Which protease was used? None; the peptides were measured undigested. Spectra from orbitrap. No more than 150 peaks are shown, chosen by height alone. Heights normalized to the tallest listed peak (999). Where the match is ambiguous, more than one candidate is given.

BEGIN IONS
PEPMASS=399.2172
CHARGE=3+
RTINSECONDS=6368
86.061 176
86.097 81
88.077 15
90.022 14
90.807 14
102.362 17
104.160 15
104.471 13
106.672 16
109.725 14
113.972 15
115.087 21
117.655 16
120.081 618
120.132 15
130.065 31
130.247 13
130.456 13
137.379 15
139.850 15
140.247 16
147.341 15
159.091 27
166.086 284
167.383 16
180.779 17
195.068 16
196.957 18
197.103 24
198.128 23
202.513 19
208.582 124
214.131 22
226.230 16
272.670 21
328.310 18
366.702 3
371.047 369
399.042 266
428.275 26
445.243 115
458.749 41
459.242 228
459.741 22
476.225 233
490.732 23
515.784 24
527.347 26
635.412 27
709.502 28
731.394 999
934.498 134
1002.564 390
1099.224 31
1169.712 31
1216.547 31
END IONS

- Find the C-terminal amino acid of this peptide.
  It is phenylalanine (F).

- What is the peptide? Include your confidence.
  GRFDVRWIF
Confidence: 0.99
Next best: none

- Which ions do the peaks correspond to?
  L/I immonium 86.097
F immonium 120.081
W immonium 159.091
y1 166.086
b2-NH3 197.103
b2 214.131
b7++ 459.242
b7++ iso1 459.741
b4 476.225
b8++ 515.784
b6 731.394

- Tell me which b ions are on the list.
  b2, b4, b6, b7 and b8.

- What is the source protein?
  YTH domain-containing family protein 2 (YTHDF2, Q9Y5A9), residues 493 to 501.